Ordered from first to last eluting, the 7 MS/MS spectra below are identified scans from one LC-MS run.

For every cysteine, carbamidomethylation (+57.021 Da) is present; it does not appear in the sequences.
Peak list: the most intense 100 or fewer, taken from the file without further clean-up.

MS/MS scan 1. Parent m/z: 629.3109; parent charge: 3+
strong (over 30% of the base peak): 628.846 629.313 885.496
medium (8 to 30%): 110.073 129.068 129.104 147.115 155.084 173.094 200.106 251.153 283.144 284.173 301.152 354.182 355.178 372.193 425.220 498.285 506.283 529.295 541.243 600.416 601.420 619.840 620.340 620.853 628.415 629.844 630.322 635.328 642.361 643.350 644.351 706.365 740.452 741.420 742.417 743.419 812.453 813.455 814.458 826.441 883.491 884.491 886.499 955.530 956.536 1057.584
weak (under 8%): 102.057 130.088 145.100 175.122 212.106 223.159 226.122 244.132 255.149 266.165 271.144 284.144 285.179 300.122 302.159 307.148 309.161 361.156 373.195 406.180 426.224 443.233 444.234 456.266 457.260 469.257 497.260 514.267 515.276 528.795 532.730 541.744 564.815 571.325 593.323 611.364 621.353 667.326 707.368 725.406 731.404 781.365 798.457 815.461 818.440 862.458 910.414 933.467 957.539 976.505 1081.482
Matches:
  HLTSNNNENGVAEAIM(ox)R, firm, 99%
Modifications: oxidation on M16
Formula: C75H124N26O29S
Precursor error: +19.1 ppm
Protein match: Cof-type HAD-IIB family hydrolase (CKN69_07005, A0A2R8A337)
Observed mass: 1884.911 Da
Fragment matches: 175.122 is y1; 506.283 is y4; 635.328 is y5; 706.365 is y6; 862.458 is y8; 976.505 is y9; 251.153 is b2; 667.326 is b6; 781.365 is b7; 910.414 is b8; 1081.482 is b10; 541.243 is b10++; 571.325 is y5-CH4SO; 309.161 is y5-H2O++; 642.361 is y6-CH4SO; 798.457 is y8-CH4SO; 532.730 is b10-NH3++; 223.159 is a2; 102.057 is Imm-E; 110.073 is Imm-H; 541.744 is b10++ isotope; 707.368 is y6 isotope
Probable second peptide in the scan: AGATAAAVWTAHK (2+), giving 129.068 is b2; 147.115 is y1; 200.106 is b3; 284.173 is y2; 301.152 is b4; 372.193 is b5; 443.233 is b6; 456.266 is y4; 514.267 is b7; 741.420 is y6; 812.453 is y7; 883.491 is y8

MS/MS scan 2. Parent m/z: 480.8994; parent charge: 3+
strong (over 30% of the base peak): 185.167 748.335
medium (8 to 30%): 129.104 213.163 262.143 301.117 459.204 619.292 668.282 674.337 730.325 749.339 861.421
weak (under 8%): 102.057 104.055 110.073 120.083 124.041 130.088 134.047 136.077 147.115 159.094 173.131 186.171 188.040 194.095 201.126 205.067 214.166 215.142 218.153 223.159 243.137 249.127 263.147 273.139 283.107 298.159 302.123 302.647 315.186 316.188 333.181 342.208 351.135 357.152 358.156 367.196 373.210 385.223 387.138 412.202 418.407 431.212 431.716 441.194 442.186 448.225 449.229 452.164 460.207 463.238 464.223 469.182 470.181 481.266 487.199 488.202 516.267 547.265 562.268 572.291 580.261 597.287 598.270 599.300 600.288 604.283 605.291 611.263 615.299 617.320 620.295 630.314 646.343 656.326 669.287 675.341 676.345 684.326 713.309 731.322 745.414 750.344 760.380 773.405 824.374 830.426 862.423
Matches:
  LRDMTGVGM(ox)MDAK, good, 85%
  LRDMTGVGMM(ox)DAK, speculative, 5%
Localization is not certain.
Modifications: oxidation on M9
Formula: C57H101N17O20S3
Precursor error: +13.4 ppm
Observed mass: 1439.676 Da
Fragment matches under the best match: 147.115 is y1; 218.153 is y2; 333.181 is y3; 464.223 is y4; 611.263 is y5; 668.282 is y6; 824.374 is y8; 385.223 is b3; 516.267 is b4; 617.320 is b5; 674.337 is b6; 773.405 is b7; 830.426 is b8; 129.104 is y1-H2O; 130.088 is y1-NH3; 201.126 is y2-NH3; 547.265 is y5-CH4SO; 604.283 is y6-CH4SO; 760.380 is y8-CH4SO; 861.421 is y9-CH4SO; 599.300 is b5-H2O; 600.288 is b5-NH3; 656.326 is b6-H2O; 646.343 is a6; 745.414 is a7; 104.055 is Imm-M; 605.291 is y6-CH4SO isotope; 669.287 is y6 isotope; 675.341 is b6 isotope; 676.345 is b6 2nd isotope; 862.423 is y9-CH4SO isotope

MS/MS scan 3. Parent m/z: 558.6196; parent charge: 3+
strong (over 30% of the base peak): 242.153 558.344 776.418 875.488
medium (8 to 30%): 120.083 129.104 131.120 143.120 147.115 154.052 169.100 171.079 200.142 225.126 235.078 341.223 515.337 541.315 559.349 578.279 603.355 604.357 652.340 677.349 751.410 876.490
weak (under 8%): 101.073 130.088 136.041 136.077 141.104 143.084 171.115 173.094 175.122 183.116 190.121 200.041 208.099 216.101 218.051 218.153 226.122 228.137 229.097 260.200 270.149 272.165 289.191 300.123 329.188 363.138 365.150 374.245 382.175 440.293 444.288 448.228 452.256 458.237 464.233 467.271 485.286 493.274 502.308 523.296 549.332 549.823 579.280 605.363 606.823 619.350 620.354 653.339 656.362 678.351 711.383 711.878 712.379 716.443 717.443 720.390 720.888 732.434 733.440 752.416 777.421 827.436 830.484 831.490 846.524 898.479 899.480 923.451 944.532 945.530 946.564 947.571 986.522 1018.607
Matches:
  SM(ox)QVADKFVEAYAAK, firm, 99%
Modifications: oxidation on M2
Formula: C74H116N18O24S
Precursor error: +14.3 ppm
Protein match: FMN dependent NADH:quinone oxidoreductase (azoR, A0A2R7ZZ54)
Observed mass: 1672.837 Da
Fragment matches: 147.115 is y1; 218.153 is y2; 289.191 is y3; 452.256 is y4; 523.296 is y5; 652.340 is y6; 751.410 is y7; 898.479 is y8; 606.823 is y11++; 656.362 is y12++; 720.390 is y13++; 235.078 is b2; 363.138 is b3; 129.104 is y1-H2O; 130.088 is y1-NH3; 200.142 is y2-H2O; 272.165 is y3-NH3; 711.383 is y13-H2O++; 711.878 is y13-NH3++; 171.079 is b2-CH4SO; 101.073 is Imm-Q; 120.083 is Imm-F; 136.077 is Imm-Y; 653.339 is y6 isotope; 712.379 is y13-NH3++ isotope; 720.888 is y13++ isotope; 752.416 is y7 isotope; 899.480 is y8 isotope
Probable second peptide in the scan: LQVVVNTMGR (2+), giving 175.122 is y1; 242.153 is b2; 341.223 is b3; 440.293 is b4; 464.233 is y4; 578.279 is y5; 677.349 is y6; 776.418 is y7; 875.488 is y8

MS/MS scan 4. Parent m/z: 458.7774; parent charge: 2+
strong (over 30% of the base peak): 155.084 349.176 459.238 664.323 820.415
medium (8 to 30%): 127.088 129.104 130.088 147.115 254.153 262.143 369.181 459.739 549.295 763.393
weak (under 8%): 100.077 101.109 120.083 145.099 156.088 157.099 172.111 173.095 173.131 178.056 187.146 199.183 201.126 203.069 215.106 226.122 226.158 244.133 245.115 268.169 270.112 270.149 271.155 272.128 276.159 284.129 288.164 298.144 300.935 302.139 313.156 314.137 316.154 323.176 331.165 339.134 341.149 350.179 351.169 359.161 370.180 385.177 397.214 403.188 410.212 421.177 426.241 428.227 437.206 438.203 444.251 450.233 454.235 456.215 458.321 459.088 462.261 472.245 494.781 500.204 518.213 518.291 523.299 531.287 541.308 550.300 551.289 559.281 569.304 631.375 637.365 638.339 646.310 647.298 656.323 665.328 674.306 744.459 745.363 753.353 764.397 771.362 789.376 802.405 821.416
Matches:
  ATLLLEEK, firm, 99%
Modifications: none
Formula: C41H73N9O14
Precursor error: +13.7 ppm
Protein match: Malonyl CoA-acyl carrier protein transacylase (fabD, A0A2R7ZZJ1)
Observed mass: 915.540 Da
Fragment matches: 147.115 is y1; 276.159 is y2; 518.291 is y4; 631.375 is y5; 744.459 is y6; 173.095 is b2; 129.104 is y1-H2O; 130.088 is y1-NH3; 155.084 is b2-H2O; 268.169 is b3-H2O; 145.099 is a2; 101.109 is Imm-K; 156.088 is b2-H2O isotope

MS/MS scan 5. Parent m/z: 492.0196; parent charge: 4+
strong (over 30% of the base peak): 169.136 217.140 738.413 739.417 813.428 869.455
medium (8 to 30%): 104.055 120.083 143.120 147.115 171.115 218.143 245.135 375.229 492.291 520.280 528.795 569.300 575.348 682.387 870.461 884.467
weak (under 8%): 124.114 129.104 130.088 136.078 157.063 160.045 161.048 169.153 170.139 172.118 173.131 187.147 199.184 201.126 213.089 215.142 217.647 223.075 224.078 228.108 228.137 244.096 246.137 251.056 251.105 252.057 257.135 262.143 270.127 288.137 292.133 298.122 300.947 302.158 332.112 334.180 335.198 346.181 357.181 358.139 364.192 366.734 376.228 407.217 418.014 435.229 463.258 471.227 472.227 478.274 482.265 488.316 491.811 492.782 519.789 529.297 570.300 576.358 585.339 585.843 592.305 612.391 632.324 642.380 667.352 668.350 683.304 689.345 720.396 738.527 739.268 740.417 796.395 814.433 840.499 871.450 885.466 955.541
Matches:
  INENPDLLTDDLSHLKK, good, 90%
Modifications: none
Formula: C85H141N23O30
Precursor error: +14.1 ppm
Protein match: SHOCT domain-containing protein (CKN69_05790, A0A7Z8G5A0)
Observed mass: 1964.049 Da
Fragment matches: 147.115 is y1; 612.391 is y5; 840.499 is y7; 955.541 is y8; 478.274 is y8++; 528.795 is y9++; 585.339 is y10++; 228.137 is b2; 357.181 is b3; 471.227 is b4; 683.304 is b6; 796.395 is b7; 129.104 is y1-H2O; 130.088 is y1-NH3; 519.789 is y9-H2O++; 520.280 is y9-NH3++; 472.227 is b4 isotope; 529.297 is y9++ isotope; 585.843 is y10++ isotope
Probable second peptide in the scan: VAMLSFSTK (2+), giving 171.115 is b2; 302.158 is b3; 335.198 is y3; 482.265 is y4; 569.300 is y5; 682.387 is y6; 813.428 is y7; 884.467 is y8

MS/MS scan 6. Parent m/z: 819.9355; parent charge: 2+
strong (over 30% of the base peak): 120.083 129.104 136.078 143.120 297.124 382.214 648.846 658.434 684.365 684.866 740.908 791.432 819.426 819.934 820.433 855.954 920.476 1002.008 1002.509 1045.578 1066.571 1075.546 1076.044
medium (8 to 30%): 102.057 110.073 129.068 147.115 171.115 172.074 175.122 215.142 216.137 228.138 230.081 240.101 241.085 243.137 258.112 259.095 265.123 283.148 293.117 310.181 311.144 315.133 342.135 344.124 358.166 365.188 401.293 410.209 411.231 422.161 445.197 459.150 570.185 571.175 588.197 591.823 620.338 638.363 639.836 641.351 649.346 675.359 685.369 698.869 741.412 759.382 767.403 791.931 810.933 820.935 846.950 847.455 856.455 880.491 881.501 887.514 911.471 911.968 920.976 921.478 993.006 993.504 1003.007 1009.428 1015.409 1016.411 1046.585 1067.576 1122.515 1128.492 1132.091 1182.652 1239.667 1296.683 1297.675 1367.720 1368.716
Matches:
  LEDSKWLENLTYK, firm, 99%
Modifications: none
Formula: C75H115N17O24
Precursor error: +16.1 ppm
Protein match: DhaKLM operon coactivator DhaQ (CKN69_02455, A0A4R9CMS6)
Observed mass: 1637.856 Da
Fragment matches: 147.115 is y1; 310.181 is y2; 411.231 is y3; 638.363 is y5; 767.403 is y6; 880.491 is y7; 1066.571 is y8; 641.351 is y10++; 698.869 is y11++; 243.137 is b2; 358.166 is b3; 445.197 is b4; 759.382 is b6; 129.104 is y1-H2O; 215.142 is a2; 810.933 is p-H2O++; 819.934 is p++; 102.057 is Imm-E; 136.078 is Imm-Y; 820.433 is p++ isotope; 820.935 is p++ 2nd isotope; 881.501 is y7 isotope; 1067.576 is y8 isotope
Probable second peptide in the scan: EQGIEDNNDLFYEETLAGGHGTNDKELLR (4+), giving 175.122 is y1; 258.112 is b2; 315.133 is b3; 401.293 is y3; 658.434 is y5; 887.514 is y7; 1015.409 is b9; 1045.578 is y9; 1128.492 is b10; 1239.667 is y11; 1296.683 is y12; 1367.720 is y13

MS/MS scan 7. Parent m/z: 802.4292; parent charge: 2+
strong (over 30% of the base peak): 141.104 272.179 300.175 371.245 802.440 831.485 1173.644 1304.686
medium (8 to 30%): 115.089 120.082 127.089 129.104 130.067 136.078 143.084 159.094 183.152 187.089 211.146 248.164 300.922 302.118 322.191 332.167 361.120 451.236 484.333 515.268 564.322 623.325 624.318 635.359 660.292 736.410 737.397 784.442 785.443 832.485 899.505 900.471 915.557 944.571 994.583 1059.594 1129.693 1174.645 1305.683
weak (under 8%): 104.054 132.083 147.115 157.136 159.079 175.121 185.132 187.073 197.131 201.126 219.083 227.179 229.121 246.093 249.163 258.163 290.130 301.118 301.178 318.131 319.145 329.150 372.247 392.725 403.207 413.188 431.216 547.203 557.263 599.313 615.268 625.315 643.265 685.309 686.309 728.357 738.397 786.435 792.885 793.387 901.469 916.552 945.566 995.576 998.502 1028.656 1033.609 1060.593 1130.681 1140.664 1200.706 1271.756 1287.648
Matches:
  IWMNDLPVAIEFR, firm, 99%
Modifications: none
Formula: C75H114N18O19S
Precursor error: +13.1 ppm
Protein match: DUF72 domain-containing protein (CKN69_04605, A0A2R8A3K3)
Observed mass: 1602.844 Da
Fragment matches: 175.121 is y1; 322.191 is y2; 451.236 is y3; 564.322 is y4; 635.359 is y5; 831.485 is y7; 944.571 is y8; 1059.594 is y9; 1173.644 is y10; 1304.686 is y11; 300.175 is b2; 431.216 is b3; 660.292 is b5; 1287.648 is y11-NH3; 643.265 is b5-NH3; 272.179 is a2; 361.120 is internal-MND; 547.203 is internal-WMND; 104.054 is Imm-M; 120.082 is Imm-F; 159.094 is Imm-W; 301.178 is b2 isotope; 832.485 is y7 isotope; 945.566 is y8 isotope; 1060.593 is y9 isotope; 1174.645 is y10 isotope; 1305.683 is y11 isotope
Probable second peptide in the scan: AIM(ox)AATLGNLFIPRV (2+), giving 185.132 is b2; 332.167 is b3; 371.245 is y3; 403.207 is b4; 484.333 is y4; 915.557 is y8; 1129.693 is y10; 1271.756 is y12

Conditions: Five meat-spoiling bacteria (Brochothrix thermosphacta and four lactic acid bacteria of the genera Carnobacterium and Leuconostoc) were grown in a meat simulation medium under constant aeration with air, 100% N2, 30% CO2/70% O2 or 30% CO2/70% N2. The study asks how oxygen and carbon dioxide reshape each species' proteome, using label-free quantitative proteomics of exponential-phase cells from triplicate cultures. Conditions of this sample: material: bacterial cells; medium: meat simulation medium; time: exponential growth phase. The proteins had been digested by trypsin. The peptide ions were fragmented by HCD; the mass spectrometer was Q Exactive HF-X.